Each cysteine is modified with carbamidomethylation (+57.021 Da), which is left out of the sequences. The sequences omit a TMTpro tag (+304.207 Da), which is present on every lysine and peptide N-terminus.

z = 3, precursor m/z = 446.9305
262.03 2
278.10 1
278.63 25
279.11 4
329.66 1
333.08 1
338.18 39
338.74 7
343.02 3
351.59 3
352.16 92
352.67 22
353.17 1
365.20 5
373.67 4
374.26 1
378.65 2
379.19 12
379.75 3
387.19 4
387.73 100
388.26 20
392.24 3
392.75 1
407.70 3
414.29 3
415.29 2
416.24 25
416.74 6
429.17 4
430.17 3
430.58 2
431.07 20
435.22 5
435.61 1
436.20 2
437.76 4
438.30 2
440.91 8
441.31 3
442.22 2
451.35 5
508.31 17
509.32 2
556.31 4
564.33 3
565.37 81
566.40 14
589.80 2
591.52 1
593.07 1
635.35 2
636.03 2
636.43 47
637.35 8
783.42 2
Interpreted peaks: b2(2+) = 278.63, b3(2+) = 352.16, b4-17(2+) or b4-18(2+) = 379.19, b4(2+) = 387.73, y5(2+) = 392.24, a1 = 414.29, b5(2+) = 416.24, y1 = 451.35, y2 = 508.31, y2 isotope = 509.32, b2 = 556.31, y3 = 565.37, y3 isotope = 566.40, y4 = 636.43, y4 isotope = 637.35
Candidates, best first: {"HNFAGGK": "99%"}
Precursor error: -0.3 ppm
Bond coverage: 5 of 6
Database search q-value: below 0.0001
Observed mass: 1337.770 Da
Order not shown by the fragments: H1-N2

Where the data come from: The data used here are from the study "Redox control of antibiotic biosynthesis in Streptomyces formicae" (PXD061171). Organism of origin: Streptomyces formicae. Sample details: material: whole-cell biomass; medium: SFM agar; time: 5 days growth. Digestion was done with trypsin. The mass spectrometer used was Orbitrap Eclipse, with CID as the fragmentation method. Expect fragment mass errors of up to 0.5 m/z.